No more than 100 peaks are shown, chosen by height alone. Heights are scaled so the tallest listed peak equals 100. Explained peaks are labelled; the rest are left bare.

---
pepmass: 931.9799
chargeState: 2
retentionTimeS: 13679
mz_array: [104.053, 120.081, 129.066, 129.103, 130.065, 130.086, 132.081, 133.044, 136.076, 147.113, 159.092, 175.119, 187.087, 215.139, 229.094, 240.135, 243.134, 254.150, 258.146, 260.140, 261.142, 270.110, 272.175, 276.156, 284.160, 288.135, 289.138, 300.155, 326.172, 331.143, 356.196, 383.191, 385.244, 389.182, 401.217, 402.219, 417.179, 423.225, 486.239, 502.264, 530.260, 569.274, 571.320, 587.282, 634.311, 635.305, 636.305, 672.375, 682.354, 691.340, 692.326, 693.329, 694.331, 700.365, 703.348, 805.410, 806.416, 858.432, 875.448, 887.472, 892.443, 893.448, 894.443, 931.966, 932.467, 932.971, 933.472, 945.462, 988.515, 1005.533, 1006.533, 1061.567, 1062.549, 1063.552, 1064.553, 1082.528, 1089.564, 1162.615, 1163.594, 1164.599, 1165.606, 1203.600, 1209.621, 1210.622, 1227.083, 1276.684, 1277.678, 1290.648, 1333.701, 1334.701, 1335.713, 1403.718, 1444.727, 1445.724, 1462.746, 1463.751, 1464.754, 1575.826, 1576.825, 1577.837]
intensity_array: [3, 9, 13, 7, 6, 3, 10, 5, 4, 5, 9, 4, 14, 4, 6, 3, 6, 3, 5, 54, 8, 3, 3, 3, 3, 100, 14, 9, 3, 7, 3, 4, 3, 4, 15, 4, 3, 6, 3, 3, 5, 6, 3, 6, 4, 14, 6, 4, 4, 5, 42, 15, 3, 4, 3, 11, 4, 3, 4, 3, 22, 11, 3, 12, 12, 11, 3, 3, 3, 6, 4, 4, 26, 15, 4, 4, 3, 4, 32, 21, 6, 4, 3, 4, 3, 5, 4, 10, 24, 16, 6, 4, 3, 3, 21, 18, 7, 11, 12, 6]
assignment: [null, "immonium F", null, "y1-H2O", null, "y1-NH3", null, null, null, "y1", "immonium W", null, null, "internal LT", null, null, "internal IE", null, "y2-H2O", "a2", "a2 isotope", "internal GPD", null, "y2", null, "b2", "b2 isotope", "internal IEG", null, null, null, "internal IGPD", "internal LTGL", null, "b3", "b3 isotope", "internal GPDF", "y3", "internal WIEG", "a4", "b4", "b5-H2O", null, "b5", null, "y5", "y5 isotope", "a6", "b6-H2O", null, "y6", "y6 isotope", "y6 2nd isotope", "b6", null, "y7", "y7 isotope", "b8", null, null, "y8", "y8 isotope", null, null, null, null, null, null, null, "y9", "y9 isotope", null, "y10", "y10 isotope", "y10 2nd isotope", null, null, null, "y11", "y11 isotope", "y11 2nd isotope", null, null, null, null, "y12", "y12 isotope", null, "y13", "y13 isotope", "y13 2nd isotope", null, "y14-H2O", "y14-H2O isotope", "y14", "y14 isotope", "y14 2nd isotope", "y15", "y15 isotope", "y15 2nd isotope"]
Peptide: TWIEGLTGLSIGPDFQ(+0.98)K
How sure: almost certain, 99%
Lower-ranked matches: -
PTMs: deamidation on Q16
Elemental formula: C86H131N19O27
Monoisotopic mass: 1861.9462 Da
Precursor mass error: -0.5 ppm
Explained intensity: 77%
Residues whose order the peaks leave open: T1-W2, P13-D14

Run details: Organism: Homo sapiens. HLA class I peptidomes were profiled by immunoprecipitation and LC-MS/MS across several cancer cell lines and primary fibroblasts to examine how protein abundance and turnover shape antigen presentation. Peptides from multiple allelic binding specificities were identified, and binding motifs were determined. Sample details: material: cells; extract: HLA class I bound peptides (immunoprecipitation); fraction: SCX fraction 2. Fragmentation was carried out by HCD.